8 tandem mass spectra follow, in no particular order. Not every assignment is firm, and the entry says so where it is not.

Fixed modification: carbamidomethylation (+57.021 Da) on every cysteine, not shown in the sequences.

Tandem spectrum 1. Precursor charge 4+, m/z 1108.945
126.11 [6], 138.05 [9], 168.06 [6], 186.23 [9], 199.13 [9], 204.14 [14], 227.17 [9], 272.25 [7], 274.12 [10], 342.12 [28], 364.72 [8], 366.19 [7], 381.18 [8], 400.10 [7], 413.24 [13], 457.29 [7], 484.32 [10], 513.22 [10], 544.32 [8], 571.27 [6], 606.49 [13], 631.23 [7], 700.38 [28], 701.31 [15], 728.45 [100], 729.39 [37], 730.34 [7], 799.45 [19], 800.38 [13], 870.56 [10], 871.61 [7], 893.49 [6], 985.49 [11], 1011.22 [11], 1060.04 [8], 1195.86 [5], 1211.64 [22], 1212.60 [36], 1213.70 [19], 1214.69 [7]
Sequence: none found

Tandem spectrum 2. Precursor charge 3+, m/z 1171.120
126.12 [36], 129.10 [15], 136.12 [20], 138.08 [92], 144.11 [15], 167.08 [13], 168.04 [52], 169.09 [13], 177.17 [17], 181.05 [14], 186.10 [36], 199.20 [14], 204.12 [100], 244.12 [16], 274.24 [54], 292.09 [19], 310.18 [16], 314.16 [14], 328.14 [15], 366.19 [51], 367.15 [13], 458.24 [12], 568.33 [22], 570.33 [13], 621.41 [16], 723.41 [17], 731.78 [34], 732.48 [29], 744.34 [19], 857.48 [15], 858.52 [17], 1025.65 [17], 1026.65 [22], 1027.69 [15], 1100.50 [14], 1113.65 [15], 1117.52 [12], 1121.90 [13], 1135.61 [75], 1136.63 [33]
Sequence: unassigned

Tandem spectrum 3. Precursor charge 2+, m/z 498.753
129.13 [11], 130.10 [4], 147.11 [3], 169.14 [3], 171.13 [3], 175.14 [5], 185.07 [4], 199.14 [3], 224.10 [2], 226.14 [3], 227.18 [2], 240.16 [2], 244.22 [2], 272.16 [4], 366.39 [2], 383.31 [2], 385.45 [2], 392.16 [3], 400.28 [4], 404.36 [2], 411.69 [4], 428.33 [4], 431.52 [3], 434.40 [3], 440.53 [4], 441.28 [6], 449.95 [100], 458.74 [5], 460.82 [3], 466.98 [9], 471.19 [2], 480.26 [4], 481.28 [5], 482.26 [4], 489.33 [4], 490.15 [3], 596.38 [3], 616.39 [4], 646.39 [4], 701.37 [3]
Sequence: TPPSSGEPPK [80%]
Annotated peaks:
y(1)-18	129.13
y(1)	147.11
a(2)	171.13
b(2)	199.14
y(2)-18	226.14
y(2)	244.22
b(4)	383.31
y(6)-18	596.38
y(7)	701.37

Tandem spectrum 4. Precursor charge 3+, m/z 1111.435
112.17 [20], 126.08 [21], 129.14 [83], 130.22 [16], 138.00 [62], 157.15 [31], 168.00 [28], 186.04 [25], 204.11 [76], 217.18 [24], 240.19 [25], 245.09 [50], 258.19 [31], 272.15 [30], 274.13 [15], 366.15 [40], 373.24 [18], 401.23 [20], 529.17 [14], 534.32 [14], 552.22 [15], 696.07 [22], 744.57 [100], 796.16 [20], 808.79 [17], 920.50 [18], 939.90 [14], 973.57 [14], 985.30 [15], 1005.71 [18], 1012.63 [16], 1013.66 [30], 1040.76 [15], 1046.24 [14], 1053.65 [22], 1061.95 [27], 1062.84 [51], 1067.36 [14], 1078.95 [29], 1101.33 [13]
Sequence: not identified

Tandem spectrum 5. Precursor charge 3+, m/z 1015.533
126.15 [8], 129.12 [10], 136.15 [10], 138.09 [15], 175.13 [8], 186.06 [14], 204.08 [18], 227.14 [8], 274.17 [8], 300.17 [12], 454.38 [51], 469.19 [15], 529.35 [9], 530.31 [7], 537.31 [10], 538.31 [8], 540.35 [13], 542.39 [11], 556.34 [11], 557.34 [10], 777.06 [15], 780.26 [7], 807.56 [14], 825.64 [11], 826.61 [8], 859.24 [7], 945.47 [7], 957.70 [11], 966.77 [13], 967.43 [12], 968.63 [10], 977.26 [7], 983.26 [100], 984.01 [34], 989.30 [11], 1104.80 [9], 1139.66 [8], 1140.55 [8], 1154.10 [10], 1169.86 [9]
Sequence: no confident match

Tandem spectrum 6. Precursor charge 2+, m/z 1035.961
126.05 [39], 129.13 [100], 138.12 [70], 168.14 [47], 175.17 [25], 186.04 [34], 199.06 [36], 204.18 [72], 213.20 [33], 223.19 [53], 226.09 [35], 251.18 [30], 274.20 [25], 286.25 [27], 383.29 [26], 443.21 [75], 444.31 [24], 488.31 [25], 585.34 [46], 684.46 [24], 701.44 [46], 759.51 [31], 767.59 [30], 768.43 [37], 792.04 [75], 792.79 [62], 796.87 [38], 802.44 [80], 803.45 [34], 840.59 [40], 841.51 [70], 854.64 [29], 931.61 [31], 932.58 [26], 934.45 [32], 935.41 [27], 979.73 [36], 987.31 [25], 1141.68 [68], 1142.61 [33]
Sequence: unknown

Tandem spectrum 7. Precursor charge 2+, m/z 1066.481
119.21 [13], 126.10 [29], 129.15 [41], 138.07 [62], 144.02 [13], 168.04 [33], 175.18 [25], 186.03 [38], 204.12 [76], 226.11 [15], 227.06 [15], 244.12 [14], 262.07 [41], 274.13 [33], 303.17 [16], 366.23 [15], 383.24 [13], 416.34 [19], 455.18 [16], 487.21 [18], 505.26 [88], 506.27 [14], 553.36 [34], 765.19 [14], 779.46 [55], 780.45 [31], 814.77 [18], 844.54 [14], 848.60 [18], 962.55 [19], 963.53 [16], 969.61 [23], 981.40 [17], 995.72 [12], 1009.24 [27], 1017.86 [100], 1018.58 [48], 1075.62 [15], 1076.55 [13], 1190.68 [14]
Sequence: TCKDPIEDINS[Phospho]PEHIQR [99%]
Annotated peaks:
y(1)	175.18
b(2)-18	244.12
b(2)	262.07
y(2)	303.17
y(3)	416.34
b(4)-18	487.21
b(4)	505.26
b(4) isotope	506.27
y(4)	553.36
y(6)	779.46
y(6) isotope	780.45
y(13)(2+)	814.77
b(7)	844.54
y(7)-98	848.60
y(8)-98	962.55
precursor-98(2+)	1017.86
y(9)-98	1075.62
y(10)-98	1190.68

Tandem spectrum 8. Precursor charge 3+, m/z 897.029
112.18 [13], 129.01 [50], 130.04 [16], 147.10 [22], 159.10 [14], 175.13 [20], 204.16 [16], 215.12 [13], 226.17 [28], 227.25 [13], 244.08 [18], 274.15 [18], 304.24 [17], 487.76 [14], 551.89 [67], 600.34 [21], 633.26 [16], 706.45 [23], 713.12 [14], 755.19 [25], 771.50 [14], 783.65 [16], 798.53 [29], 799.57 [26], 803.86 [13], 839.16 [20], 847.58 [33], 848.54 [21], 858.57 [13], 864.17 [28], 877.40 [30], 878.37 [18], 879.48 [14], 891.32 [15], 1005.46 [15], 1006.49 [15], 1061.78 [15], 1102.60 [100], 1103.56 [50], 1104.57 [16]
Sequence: no confident match

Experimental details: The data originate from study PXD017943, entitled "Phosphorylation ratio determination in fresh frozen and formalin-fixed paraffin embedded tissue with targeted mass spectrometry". In terms of species, the sample is from Homo sapiens. The study tests whether targeted parallel reaction monitoring (PRM) can determine phosphorylation ratios of selected phosphosites (AHNAK, CAMK2D, EIF4B, EGFR) in formalin-fixed paraffin-embedded (FFPE) tissue as well as in fresh frozen (FF) tissue. Normal brain and glioblastoma tissues were processed in parallel as FF and FFPE, with stable isotope labelled peptide spikes and repeated processing and injections to assess reproducibility. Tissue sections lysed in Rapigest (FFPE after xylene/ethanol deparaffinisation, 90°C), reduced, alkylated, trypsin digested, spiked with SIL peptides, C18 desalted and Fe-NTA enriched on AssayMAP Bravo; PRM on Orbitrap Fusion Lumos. Instrument | Orbitrap Fusion Lumos. Fragments were measured at unit resolution, so match them within 0.5 m/z.